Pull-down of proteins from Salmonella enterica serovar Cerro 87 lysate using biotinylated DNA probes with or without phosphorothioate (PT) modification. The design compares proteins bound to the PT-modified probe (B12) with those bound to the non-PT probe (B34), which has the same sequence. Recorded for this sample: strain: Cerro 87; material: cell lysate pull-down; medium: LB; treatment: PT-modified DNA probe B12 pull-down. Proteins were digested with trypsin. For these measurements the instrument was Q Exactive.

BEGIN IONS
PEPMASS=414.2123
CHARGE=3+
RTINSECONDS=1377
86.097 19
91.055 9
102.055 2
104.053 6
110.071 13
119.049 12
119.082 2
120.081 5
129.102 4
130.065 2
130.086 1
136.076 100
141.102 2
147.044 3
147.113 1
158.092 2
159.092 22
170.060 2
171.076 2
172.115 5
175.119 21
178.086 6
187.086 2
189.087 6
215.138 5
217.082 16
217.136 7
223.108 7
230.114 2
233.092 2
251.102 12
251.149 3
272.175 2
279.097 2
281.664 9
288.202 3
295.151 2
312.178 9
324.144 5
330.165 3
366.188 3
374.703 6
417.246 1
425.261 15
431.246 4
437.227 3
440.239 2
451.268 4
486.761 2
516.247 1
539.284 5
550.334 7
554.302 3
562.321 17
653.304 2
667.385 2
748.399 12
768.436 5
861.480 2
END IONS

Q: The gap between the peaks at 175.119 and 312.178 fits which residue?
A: The match is histidine (H): gap 137.059, residue mass 137.059.

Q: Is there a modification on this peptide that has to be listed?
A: No, none to report.

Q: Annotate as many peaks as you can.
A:
  136.076 immonium Y
  159.092 immonium W
  175.119 y1
  86.097 immonium L/I
  562.321 y4
  217.082 internal SE
  425.261 y3
  110.071 immonium H
  748.399 y5
  251.102 b2
  312.178 y2
  281.664 y4 2+
  223.108 a2
  189.087 internal SE-CO
  374.703 y5 2+
  539.284 y8 2+
  324.144 internal WH
  431.246 y6 2+
  251.149 internal HL
  366.188 y5-NH3 2+
  437.227 internal IWH
  330.165 internal SEI
  295.151 y2-NH3
  861.480 y6
  102.055 immonium E
  158.092 y1-NH3
  233.092 b2-H2O
  486.761 y7-H2O 2+
  516.247 internal SEIW

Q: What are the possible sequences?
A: YSEIWHLHR
Probability correct: 0.99

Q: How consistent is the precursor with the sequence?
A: m/z calculated: 414.2122. Resulting error: +0.1 ppm.